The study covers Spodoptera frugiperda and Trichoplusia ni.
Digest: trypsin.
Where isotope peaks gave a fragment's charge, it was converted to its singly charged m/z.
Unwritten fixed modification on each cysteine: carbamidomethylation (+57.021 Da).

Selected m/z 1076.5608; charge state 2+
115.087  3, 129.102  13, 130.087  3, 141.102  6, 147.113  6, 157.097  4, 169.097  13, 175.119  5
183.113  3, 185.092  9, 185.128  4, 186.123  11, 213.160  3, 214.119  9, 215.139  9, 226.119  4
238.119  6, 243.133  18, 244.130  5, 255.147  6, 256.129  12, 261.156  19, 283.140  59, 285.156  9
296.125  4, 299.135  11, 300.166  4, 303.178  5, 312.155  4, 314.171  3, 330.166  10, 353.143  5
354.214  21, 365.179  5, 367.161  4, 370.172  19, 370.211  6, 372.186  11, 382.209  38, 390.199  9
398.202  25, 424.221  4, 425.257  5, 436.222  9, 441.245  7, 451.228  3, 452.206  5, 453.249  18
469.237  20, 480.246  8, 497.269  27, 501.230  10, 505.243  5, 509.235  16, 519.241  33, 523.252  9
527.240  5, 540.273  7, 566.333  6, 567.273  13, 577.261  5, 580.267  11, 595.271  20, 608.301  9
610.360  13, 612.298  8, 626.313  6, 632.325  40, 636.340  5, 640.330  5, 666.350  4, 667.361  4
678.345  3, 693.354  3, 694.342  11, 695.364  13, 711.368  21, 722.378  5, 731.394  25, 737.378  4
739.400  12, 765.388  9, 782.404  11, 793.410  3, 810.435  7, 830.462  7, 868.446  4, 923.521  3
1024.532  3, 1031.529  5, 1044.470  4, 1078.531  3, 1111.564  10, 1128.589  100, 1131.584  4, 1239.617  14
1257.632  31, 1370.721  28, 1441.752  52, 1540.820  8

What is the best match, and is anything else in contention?
LESPANVALEPSNVVIEENK (high)

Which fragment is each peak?
y1: 147.11
y2: 261.16
y3: 390.20
y4: 519.24
y5: 632.33
y6: 731.39
y7: 830.46
y9: 1031.53
y10: 1128.59
y11: 1257.63
y12: 1370.72
y13: 1441.75
y14: 1540.82
b2: 243.13
b3: 330.17
b6: 612.30
b7: 711.37
b8: 782.40
b10: 1024.53
y1-H2O: 129.10
y1-NH3: 130.09
y2-NH3: 244.13
y3-H2O: 372.19
y4-H2O: 501.23
y10-NH3: 1111.56
y11-H2O: 1239.62
b3-H2O: 312.16
b5-H2O: 480.25
b6-NH3: 595.27
b7-H2O: 693.35
b7-NH3: 694.34
a2: 215.14
internal PA-CO: 141.10
internal SP-CO: 157.10
internal PA: 169.10
internal SP: 185.09
internal AL: 185.13
internal NV-CO: 186.12
internal VI: 213.16
internal NV: 214.12
internal SPA-H2O: 238.12
internal SPA: 256.13
internal PAN: 283.14
internal ANV: 285.16
internal PSN: 299.14
internal ALE: 314.17
internal SPAN: 370.17
internal PANV: 382.21
internal PSNV: 398.20
internal PSNVV: 497.27
internal PANVAL: 566.33
internal PSNVVI: 610.36

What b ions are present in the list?
b2, b3, b6, b7, b8 and b10.